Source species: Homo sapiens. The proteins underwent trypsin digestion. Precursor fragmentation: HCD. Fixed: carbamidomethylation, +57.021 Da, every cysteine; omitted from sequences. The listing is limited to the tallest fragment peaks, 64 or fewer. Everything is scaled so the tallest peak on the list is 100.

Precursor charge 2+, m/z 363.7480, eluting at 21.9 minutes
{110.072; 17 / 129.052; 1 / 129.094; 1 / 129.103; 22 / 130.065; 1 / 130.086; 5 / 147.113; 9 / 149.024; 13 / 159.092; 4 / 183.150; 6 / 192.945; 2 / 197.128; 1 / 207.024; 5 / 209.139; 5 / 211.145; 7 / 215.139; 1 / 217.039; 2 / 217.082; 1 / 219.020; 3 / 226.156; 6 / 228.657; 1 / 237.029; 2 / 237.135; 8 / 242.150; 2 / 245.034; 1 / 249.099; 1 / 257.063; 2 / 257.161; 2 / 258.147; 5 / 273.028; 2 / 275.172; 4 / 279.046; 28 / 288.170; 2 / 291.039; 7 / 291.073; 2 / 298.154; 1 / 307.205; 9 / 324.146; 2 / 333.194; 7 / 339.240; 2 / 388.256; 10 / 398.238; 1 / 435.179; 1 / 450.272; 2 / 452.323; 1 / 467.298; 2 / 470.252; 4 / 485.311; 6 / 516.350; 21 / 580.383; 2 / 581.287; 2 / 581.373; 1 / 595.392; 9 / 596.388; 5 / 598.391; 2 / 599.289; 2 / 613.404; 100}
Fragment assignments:
mz,ion
147.113,y1
275.172,y2
388.256,y3
516.350,y4
613.404,y5
307.205,y5++
211.145,b2
339.240,b3
452.323,b4
580.383,b5
129.103,y1-H2O
130.086,y1-NH3
257.161,y2-H2O
258.147,y2-NH3
183.150,a2
226.156,PK internal
242.150,IQ internal
467.298,PKIQ internal
Peptide candidates:
1) IPKIQK [0.80]
2) LPKIQK [0.15]
The sequence fits with Ile and with Leu.